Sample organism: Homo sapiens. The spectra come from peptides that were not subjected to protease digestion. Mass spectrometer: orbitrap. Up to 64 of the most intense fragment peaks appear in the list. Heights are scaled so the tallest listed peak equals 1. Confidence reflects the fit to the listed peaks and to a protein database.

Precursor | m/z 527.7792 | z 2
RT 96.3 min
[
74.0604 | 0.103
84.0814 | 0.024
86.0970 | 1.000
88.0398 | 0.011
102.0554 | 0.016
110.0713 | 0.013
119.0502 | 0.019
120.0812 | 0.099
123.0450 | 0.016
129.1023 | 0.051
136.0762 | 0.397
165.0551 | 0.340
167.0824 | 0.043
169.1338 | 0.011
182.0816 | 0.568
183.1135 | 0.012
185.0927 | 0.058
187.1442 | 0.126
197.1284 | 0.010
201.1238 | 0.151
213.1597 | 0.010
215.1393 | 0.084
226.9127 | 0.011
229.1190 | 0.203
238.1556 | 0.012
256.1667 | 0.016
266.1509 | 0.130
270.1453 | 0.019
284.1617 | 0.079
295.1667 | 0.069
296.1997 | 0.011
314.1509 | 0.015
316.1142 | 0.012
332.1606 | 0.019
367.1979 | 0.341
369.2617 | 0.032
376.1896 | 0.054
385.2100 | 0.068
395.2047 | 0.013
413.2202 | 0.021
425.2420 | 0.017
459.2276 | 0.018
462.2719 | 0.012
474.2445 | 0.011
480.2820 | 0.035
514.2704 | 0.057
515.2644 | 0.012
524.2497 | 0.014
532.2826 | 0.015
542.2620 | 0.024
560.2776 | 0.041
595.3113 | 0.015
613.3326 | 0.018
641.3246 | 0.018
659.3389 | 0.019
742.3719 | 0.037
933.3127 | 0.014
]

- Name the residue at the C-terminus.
  Tyrosine [Y].

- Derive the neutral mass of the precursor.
  With 1.00728 as the proton mass, (m/z − 1.00728) × 2 = 1053.544 Da.

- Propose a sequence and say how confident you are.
  VEFPSVTLY
Assignment confidence: 99%

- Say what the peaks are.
  86.0970 (imm. L/I); 182.0816 (y1+); 136.0762 (imm. Y); 229.1190 (b2+); 201.1238 (a2+); 266.1509 (internal PSV-H2O); 187.1442 (internal TL-CO); 74.0604 (imm. T); 120.0812 (imm. F); 215.1393 (internal TL); 284.1617 (internal PSV); 295.1667 (y2+); 385.2100 (internal PSVT); 185.0927 (internal PS); 376.1896 (b3+); 167.0824 (internal PS-H2O); 560.2776 (b5+); 742.3719 (b7-H2O+); 542.2620 (b5-H2O+); 659.3389 (b6+); 332.1606 (internal FPS); 641.3246 (b6-H2O+); 102.0554 (imm. E); 314.1509 (internal FPS-H2O); 532.2826 (a5+); 197.1284 (internal TL-H2O)

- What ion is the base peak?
  m/z 86.0970 is assigned as imm. L/I, that is, the immonium ion of leucine or isoleucine.

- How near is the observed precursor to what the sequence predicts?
  Computed m/z 527.7764, giving +5.3 ppm error.

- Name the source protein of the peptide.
  Calsyntenin-1 (CLSTN1, O94985), residues 465 to 473.

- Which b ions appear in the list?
  b2, b3, b5 and b6.